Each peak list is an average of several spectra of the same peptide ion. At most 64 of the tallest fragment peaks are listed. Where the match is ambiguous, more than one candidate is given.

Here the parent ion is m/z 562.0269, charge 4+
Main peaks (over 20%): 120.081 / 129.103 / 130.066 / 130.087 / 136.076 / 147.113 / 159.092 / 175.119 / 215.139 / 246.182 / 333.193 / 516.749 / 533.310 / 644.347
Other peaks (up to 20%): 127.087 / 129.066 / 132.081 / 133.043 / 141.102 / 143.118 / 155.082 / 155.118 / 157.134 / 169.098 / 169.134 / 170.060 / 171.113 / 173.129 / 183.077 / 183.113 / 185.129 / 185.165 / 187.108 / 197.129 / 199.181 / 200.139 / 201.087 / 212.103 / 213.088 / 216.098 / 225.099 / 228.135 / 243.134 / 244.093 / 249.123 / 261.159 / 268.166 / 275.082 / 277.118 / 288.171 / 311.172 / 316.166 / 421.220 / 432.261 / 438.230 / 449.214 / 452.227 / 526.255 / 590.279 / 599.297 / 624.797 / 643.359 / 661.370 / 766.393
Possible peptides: {"ELSHFGLHEFC(+57.02)NIQTVWK": "probable, 90%"}
PTMs: carbamidomethylation on C11 | Calculated mass: 2244.0786 Da | Matched intensity: 58% | Bond coverage: 7 of 17 | Protein match: Succinate semialdehyde dehydrogenase [NAD(P)+] Sad (sad, P76149) | Protein's organism: Escherichia coli
Peak assignments:
120.081: imm. F
129.103: y1-H2O
130.087: y1-NH3
133.043: imm. C(cam)
143.118: internal GL-CO
147.113: y1
159.092: imm. W
171.113: internal GL
200.139: internal NI-CO
215.139: a2
225.099: internal SH
228.135: internal NI
243.134: b2
249.123: internal EF-CO
275.082: internal C(+57.02)N
277.118: internal EF
316.166: y2-NH3
333.193: y2
432.261: y3
449.214: b4-H2O
452.227: b8-H2O++
516.749: b9-H2O++
533.310: y4
590.279: b10-H2O++
599.297: b10++
643.359: y5-H2O
644.347: y5-NH3
661.370: y5
766.393: b7-H2O

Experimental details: The sample originates from Escherichia coli. Peptide fragmentation: HCD.